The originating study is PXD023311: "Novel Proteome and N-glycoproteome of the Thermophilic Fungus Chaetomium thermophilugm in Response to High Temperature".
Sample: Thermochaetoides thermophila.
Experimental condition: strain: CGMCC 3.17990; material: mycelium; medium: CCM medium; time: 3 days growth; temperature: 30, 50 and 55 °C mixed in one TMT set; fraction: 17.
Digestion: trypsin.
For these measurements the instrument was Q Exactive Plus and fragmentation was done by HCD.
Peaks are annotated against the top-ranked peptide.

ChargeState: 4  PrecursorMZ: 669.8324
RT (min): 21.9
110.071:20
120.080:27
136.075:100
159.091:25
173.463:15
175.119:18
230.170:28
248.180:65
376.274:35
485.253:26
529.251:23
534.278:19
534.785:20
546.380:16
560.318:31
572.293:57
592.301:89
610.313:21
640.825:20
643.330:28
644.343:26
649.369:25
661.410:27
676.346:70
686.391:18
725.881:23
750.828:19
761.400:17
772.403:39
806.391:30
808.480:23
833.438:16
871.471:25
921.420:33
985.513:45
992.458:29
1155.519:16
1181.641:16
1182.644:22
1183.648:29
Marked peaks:
* 175.119 = y1
* 572.293 = y4
* 643.330 = y5
* 806.391 = y6
* 921.420 = y7
* 992.458 = y8
* 1155.519 = y9
* 610.313 = b3
* 485.253 = b6^2
* 534.785 = b7^2
* 592.301 = b8^2
* 640.825 = b9^2
* 676.346 = b10^2
* 725.881 = b11^2
* 761.400 = b12^2
* 110.071 = imm H
* 136.075 = imm Y
* 230.170 = intact tag
First choice: (tmt)-QDHIVM(ox)VDPAVAYADYAPYHR
Conf.: 99%
Formula: C118[13C]4H179N30[15N]O35S
Error: -0.0 ppm
Explained intensity: 52%
Bonds covered: 14 of 20
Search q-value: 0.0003
Source protein: Probable alpha/beta-glucosidase agdC (CTHT_0050770, G0SD45)
Protein positions: 355-375
Taxon: Chaetomium thermophilum
Observed mass: 2675.300 Da
Residues the ladder does not order: Q1-H3, I4-M6, P18-H20